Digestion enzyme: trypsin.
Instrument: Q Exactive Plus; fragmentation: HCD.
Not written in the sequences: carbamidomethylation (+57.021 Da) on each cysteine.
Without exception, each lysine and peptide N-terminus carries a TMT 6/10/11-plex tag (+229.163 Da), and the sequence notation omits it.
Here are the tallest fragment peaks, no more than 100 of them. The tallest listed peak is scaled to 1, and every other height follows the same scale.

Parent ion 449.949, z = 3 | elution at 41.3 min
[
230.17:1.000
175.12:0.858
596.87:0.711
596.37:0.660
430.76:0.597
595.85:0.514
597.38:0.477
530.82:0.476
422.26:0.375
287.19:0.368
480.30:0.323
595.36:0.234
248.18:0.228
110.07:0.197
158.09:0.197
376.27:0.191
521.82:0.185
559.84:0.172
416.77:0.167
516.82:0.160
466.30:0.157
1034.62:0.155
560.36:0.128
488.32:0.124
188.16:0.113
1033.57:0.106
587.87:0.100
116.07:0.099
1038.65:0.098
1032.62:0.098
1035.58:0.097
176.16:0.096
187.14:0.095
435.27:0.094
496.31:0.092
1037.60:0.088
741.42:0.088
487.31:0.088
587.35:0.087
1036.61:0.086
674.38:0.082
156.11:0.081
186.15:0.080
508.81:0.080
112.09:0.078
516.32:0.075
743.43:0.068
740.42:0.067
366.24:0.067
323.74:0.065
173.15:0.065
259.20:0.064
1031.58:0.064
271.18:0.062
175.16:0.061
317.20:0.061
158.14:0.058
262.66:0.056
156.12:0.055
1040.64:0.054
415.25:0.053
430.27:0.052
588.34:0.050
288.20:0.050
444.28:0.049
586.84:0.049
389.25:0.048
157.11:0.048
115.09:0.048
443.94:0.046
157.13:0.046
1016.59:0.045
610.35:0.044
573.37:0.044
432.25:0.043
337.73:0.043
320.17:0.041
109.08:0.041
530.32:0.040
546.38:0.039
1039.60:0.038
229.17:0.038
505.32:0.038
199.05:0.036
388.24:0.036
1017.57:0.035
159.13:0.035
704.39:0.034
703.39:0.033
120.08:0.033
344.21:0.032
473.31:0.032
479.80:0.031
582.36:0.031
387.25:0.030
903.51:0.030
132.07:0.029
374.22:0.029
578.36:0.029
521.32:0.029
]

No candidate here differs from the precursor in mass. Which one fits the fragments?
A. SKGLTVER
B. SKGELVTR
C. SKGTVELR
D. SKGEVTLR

D, peptide SKGEVTLR. Compare the matched b and y ions: 7 for A, 9 for B, 10 for C and 12 for D.

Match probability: 0.99
Peak assignments: 112.09 = R-NH3 immonium; 157.11 = y1-H2O; 158.09 = y1-NH3; 175.12 = y1; 230.17 = whole tag; 271.18 = y2-NH3; 288.20 = y2; 317.20 = b1; 337.73 = b2++; 366.24 = b3++; 389.25 = y3; 430.76 = b4++; 443.94 = parent-H2O+++; 444.28 = parent-H2O+++ isotope; 480.30 = b5++; 488.32 = y4; 516.32 = y7++; 521.82 = b6-H2O++; 530.82 = b6++; 578.36 = b7-H2O++; 674.38 = y6